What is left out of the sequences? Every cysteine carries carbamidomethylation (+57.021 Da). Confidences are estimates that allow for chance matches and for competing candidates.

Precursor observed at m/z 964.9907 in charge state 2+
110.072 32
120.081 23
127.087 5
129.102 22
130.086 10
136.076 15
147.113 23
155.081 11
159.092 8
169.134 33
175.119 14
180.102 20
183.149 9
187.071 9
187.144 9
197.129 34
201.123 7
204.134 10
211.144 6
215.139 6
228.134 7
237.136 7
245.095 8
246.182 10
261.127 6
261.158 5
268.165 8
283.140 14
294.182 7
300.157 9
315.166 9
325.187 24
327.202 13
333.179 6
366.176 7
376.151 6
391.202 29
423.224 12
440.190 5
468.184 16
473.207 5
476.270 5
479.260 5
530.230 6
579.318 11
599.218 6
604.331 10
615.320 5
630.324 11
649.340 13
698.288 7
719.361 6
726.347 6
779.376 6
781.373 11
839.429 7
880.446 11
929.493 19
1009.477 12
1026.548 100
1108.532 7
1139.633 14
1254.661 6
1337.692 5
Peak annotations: 147.113 y1 +K | 204.134 y2 +G | 333.179 y3 +E | 779.376 y6 +M(ox)WL | 1108.532 y9 +VTE | 197.129 b2 +PV | 325.187 b3 +Q | 479.260 b5 +PG | 129.102 y1-H2O | 130.086 y1-NH3 | 315.166 y3-H2O | 615.320 y5-NH3 | 169.134 a2 | 283.140 int. QPG | 300.157 int. LEG | 159.092 immonium W
Peptide: PVQPGQTLVTEM(ox)WLEGK
Probability: 85%
Close rivals: PVQPGQTLVTEMW(ox)LEGK, probability 15%
Modifications: oxidation on M12
Molecular formula: C86H137N21O27S
Calculated mass: 1927.9713 Da
Mass error: -2.3 ppm
Intensity explained: 28%
Observed mass: 1927.967 Da
Stretches of unproven order: P1-V2, P4-G5, Q6-L8, V9-E11, M12-L14

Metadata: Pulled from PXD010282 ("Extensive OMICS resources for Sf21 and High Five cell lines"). Species listed for the study: Spodoptera frugiperda and Trichoplusia ni. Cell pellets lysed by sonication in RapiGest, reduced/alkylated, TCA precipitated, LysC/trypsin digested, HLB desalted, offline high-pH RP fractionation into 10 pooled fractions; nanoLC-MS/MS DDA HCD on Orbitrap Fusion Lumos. Sample conditions: strain: Sf21; material: cells; extract: tryptic peptides, high pH reversed-phase prefractionated; method: MaxQuant Andromeda peak list, HCD FTMS. Peptides were generated by digestion with trypsin. Multiply charged fragments may be listed at their singly charged m/z, since the data were charge-deconvoluted.